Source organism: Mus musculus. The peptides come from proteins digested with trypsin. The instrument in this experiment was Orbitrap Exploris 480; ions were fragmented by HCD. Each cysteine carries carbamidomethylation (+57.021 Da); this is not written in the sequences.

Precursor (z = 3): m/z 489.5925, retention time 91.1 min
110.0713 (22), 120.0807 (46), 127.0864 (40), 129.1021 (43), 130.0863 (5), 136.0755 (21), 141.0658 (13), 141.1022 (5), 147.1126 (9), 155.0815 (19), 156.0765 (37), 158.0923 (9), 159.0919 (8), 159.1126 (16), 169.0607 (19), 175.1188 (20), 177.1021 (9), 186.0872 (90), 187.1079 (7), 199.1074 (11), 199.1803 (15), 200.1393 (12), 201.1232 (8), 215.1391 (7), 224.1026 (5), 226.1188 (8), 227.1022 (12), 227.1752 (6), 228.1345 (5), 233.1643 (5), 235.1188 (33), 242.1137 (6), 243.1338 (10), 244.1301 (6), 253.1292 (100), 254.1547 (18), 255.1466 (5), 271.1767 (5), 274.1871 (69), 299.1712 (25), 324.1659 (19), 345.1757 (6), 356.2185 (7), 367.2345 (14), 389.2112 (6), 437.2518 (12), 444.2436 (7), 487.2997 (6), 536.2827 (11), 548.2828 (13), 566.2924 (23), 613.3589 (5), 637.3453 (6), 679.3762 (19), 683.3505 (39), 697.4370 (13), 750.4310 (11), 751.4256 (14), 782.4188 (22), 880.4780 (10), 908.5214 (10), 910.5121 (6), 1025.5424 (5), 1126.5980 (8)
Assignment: GPSVTDKVFFDVR
Confidence: secure
Elemental formula: C67H103N17O20; Monoisotopic mass: 1465.7565 Da; Precursor error: -0.6 ppm; Explained intensity: 29%; From protein: Peptidyl-prolyl cis-trans isomerase C (Ppic, P30412); Position in protein: 33-45; Protein's organism: Mus musculus
Assignments: 274.1871 [y2], 120.0807 [imm F], 127.0864 [a2], 683.3505 [y5], 782.4188 [y6], 175.1188 [y1], 155.0815 [b2], 536.2827 [y4], 158.0923 [y1-NH3], 1126.5980 [y9], 444.2436 [VTDK internal], 910.5121 [y7], 242.1137 [b3], 389.2112 [y3], 345.1757 [TDK internal], 1025.5424 [y8], 224.1026 [b3-H2O]